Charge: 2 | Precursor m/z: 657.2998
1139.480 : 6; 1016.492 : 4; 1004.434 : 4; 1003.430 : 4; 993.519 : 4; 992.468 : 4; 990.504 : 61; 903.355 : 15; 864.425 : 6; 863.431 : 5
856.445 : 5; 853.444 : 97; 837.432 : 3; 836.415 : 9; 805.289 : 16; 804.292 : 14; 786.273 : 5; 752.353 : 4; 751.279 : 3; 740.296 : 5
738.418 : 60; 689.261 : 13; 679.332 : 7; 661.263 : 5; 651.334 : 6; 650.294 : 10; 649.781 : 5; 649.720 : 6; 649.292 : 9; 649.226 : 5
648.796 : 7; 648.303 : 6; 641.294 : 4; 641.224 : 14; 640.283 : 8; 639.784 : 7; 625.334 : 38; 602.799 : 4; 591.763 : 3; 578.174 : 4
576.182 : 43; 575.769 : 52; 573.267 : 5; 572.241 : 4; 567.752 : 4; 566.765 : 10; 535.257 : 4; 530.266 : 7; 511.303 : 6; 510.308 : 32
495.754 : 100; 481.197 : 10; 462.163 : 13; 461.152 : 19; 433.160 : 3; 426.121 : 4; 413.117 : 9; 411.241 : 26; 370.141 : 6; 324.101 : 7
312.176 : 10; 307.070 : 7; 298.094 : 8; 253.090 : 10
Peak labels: 312.176 [y2] | 411.241 [y3] | 510.308 [y4] | 625.334 [y5] | 738.418 [y6] | 853.444 [y7] | 990.504 [y8] | 495.754 [y8++] | 575.769 [y9++] | 324.101 [b2] | 461.152 [b3] | 576.182 [b4] | 689.261 [b5] | 804.292 [b6] | 903.355 [b7] | 1139.480 [b9] | 836.415 [y7-NH3] | 566.765 [y9-H2O++] | 786.273 [b6-H2O] | 433.160 [a3] | 648.303 [precursor-H2O++] | 253.090 [internal HD] | 298.094 [internal C[+57.0215]H] | 413.117 [internal C[+57.0215]HD] | 481.197 [internal HDLD]
Proposed peptide: YC[+57.0215]HDLDVVHR (prob. 0.99)
Chemical formula: C56H84N18O17S
Theoretical neutral mass: 1312.5983 Da
Precursor mass error: -10.0 ppm

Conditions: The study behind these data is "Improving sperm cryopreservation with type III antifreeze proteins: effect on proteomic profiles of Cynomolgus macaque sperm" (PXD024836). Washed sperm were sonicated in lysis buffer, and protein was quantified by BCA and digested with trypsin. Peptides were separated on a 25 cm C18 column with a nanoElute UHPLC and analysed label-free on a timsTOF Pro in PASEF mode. Sample conditions: organism: Macaca fascicularis; material: sperm. Peptides were produced with trypsin as the protease. Acquisition instrument: timsTOF Pro.